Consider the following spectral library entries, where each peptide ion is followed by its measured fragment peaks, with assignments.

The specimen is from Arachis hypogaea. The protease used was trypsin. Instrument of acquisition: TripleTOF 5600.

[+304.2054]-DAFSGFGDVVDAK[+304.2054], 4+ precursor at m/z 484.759
103.055 : 62, 129.101 : 40, 136.077 : 91, 143.101 : 80, 145.099 : 60,
145.112 : 75, 147.113 : 38, 159.074 : 55, 159.082 : 34, 159.105 : 35,
161.112 : 38, 177.102 : 167 int GF-CO, 187.108 : 33 int DV-CO, 187.117 : 33, 188.113 : 35,
188.149 : 42, 199.105 : 33, 201.183 : 398, 203.184 : 88, 205.099 : 56 int GF,
205.194 : 40, 215.102 : 44 int DV, 215.121 : 45, 219.190 : 184, 221.195 : 78,
223.202 : 44, 233.129 : 34, 305.211 : 207 whole tag, 320.116 : 40 int FGD, 320.131 : 62,
322.241 : 38, 377.151 : 34, 418.302 : 34, 419.199 : 34, 420.236 : 1000 b1,
421.249 : 99, 446.173 : 45, 451.313 : 433 y1, 451.329 : 133, 463.280 : 125 a2,
491.270 : 391 b2, 491.289 : 222, 522.349 : 174 y2, 522.375 : 35, 523.365 : 36,
549.831 : 78, 550.344 : 47, 610.345 : 96 a3, 614.375 : 69, 620.340 : 33 b3-H2O,
637.373 : 332 y3, 637.403 : 33, 638.316 : 40, 638.341 : 175 b3, 736.438 : 56 y4,
737.524 : 40, 782.393 : 169 b5, 782.436 : 33, 783.422 : 35, 836.566 : 47,
1083.531 : 50, 1101.494 : 60, 1101.524 : 67 b8, 1102.543 : 45 b8 13C
Conf.: 0.99

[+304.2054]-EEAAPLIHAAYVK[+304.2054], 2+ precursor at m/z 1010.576
143.103 : 458, 163.109 : 325, 201.184 : 841, 219.190 : 534, 223.197 : 303,
319.179 : 172, 418.297 : 230, 433.257 : 172, 434.248 : 227 b1, 451.307 : 458 y1,
451.336 : 458, 473.281 : 192, 550.385 : 419 y2, 563.303 : 912 b2, 605.346 : 227,
634.338 : 530 b3, 637.336 : 303, 667.409 : 249, 705.356 : 1000 b4, 705.390 : 462,
735.902 : 249 b11 2+, 784.490 : 475 y4, 848.945 : 228, 855.510 : 309 y5, 874.002 : 303,
902.476 : 228, 992.559 : 559 y6, 1001.538 : 455, 1028.571 : 410, 1028.613 : 614 b7,
1113.022 : 248, 1164.615 : 303, 1165.642 : 530 b8, 1265.640 : 231, 1315.740 : 400,
1315.838 : 535 y9, 1338.663 : 228, 1494.792 : 275
Conf.: 0.99

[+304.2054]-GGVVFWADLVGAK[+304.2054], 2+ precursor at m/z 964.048
136.074 : 240, 138.036 : 296, 143.104 : 539, 145.100 : 298, 163.105 : 193,
191.109 : 240, 201.178 : 473, 201.193 : 216, 203.182 : 378, 219.193 : 785,
233.141 : 293, 255.080 : 242, 259.098 : 405, 305.212 : 567 whole tag, 317.192 : 349,
320.150 : 189, 362.237 : 247 b1, 418.303 : 321, 419.250 : 621 b2, 421.165 : 189,
448.211 : 456, 451.314 : 1000 y1, 490.328 : 681 a3, 517.360 : 222, 518.309 : 380,
518.331 : 997 b3, 522.356 : 242 y2, 579.370 : 866 y3, 579.398 : 402, 589.409 : 196,
616.409 : 240, 617.393 : 812 b4, 618.377 : 214, 632.397 : 268, 644.334 : 269,
706.293 : 194, 733.418 : 227, 736.472 : 215 a5, 737.417 : 336, 764.449 : 897 b5,
791.520 : 436 y5, 844.546 : 249, 866.472 : 302, 906.543 : 240 y6, 918.441 : 307,
922.561 : 247, 950.536 : 240 b6, 951.559 : 266, 977.579 : 215 y7, 977.616 : 248,
1021.513 : 200, 1039.560 : 200, 1135.638 : 533, 1136.566 : 216, 1136.609 : 646 b8,
1136.632 : 541, 1221.693 : 221 a9, 1249.670 : 216 b9, 1310.760 : 483 y9, 1348.686 : 216,
1348.775 : 406 b10, 1349.758 : 248 b10 13C, 1476.821 : 247 b12, 1928.036 : 723
Conf.: 0.99

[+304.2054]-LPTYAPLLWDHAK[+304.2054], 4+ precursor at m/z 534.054
110.069 : 341 Imm-H, 136.074 : 472 Imm-Y, 139.089 : 157, 141.092 : 143, 145.104 : 308,
147.111 : 196, 153.103 : 230, 159.094 : 208 Imm-W, 171.110 : 138, 175.115 : 157,
181.096 : 171, 183.147 : 396, 200.143 : 183, 201.177 : 144, 201.187 : 326,
211.141 : 209, 229.121 : 143, 280.141 : 142, 304.228 : 230, 305.213 : 448 whole tag,
323.223 : 127, 324.140 : 91, 326.171 : 95, 341.223 : 143, 342.208 : 77,
381.157 : 85, 390.301 : 134 a1, 403.282 : 84, 404.267 : 156, 404.287 : 196,
418.291 : 1000 b1, 418.308 : 209, 420.237 : 142, 436.252 : 81, 451.319 : 459 y1,
451.341 : 91, 475.315 : 185, 503.352 : 184, 507.278 : 81, 510.312 : 82 int PLLW,
517.285 : 104, 518.317 : 145, 522.352 : 222 y2, 528.275 : 81 int LLWD, 537.310 : 81 y6 2+,
579.334 : 107, 598.364 : 118, 598.395 : 172 b3-H2O, 616.390 : 157 b3, 622.295 : 81,
630.400 : 186, 632.365 : 91, 632.398 : 196, 642.354 : 117, 642.381 : 117 y8 2+,
645.398 : 81, 659.407 : 208 y3, 680.382 : 81, 716.409 : 81, 774.440 : 130 y4,
779.446 : 98 b4, 960.510 : 81, 960.513 : 193 y5, 1062.517 : 95
Conf.: 0.99